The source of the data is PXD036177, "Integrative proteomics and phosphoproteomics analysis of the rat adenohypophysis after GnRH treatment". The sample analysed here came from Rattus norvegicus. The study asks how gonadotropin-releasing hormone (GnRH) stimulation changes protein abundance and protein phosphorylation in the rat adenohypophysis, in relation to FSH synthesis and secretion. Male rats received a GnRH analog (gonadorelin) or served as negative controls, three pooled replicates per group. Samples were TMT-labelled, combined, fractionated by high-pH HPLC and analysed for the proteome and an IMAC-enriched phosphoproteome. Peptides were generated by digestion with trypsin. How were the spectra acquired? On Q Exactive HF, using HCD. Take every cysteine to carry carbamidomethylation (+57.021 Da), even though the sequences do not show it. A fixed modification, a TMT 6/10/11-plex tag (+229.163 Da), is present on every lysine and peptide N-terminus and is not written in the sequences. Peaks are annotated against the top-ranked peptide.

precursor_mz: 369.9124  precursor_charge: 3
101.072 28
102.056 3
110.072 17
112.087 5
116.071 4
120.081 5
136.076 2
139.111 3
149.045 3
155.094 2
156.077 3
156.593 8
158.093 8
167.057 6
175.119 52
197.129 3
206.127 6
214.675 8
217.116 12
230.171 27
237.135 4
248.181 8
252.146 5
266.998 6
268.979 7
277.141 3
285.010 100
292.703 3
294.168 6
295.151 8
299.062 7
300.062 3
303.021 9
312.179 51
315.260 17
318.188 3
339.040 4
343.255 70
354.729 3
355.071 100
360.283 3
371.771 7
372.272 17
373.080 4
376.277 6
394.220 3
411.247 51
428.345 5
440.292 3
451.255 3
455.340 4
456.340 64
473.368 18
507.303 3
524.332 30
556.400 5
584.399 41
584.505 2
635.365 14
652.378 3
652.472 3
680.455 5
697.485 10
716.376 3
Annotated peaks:
* 101.07 = imm Q
* 110.07 = imm H
* 112.09 = imm R-17
* 156.59 = y2^2
* 158.09 = y1-17
* 175.12 = y1
* 206.13 = y3^2
* 230.17 = tag ion
* 237.14 = internal VH
* 294.17 = y2-18
* 295.15 = y2-17
* 312.18 = y2
* 315.26 = a1
* 318.19 = y5-17^2
* 343.26 = b1
* 394.22 = y3-17
* 411.25 = y3
* 428.35 = a2
* 456.34 = b2
* 507.30 = y4-17
* 524.33 = y4
* 556.40 = a3
* 584.40 = b3
* 635.37 = y5-17
* 680.46 = b4-17
* 697.49 = b4
Proposed peptide: IIQLVHR
Probability correct: 99%
Modifications: only the fixed ones; Theoretical neutral mass: 1106.7127 Da; Precursor error: +2.4 ppm; Intensity explained: 58%; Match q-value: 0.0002; Protein: Diphosphomevalonate decarboxylase (Mvd, Q62967); Residues: 285-291; Organism: Rattus norvegicus